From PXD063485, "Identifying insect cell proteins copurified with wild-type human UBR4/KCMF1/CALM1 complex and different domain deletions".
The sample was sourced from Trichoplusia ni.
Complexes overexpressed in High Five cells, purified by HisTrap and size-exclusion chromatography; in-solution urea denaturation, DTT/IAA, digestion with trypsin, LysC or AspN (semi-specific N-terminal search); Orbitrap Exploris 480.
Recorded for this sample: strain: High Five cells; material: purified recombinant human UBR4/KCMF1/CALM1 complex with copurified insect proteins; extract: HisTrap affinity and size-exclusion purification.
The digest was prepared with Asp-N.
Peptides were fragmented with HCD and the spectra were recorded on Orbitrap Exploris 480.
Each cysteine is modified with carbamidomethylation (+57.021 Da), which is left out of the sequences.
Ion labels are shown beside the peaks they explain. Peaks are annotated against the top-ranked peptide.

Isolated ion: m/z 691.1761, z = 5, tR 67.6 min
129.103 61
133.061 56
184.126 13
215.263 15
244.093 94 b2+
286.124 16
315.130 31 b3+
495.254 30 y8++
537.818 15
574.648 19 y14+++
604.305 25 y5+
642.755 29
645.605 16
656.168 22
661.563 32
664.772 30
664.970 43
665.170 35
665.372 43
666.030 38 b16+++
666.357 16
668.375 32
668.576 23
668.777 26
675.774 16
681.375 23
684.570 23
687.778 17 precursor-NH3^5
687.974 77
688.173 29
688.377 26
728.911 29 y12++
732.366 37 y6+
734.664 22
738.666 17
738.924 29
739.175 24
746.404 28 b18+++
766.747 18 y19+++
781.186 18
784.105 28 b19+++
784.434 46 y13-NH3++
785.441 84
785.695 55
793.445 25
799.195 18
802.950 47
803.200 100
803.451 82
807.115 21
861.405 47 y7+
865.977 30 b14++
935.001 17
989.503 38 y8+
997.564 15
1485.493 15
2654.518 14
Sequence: DQAWLKRKQYLTQAHQLQLLKEQARQTE
Estimated confidence: 0.90
Modified residues: none
Elemental formula: C152H247N47O45
Calculated monoisotopic mass: 3450.8484 Da
Matched intensity: 30%
Bonds covered: 11 of 27
Protein: Spectrin beta chain, non-erythrocytic 1 isoform X1 (LOC113507246, A0A7E5WZP3)
Protein's organism: Trichoplusia ni
Observed mass: 3450.844 Da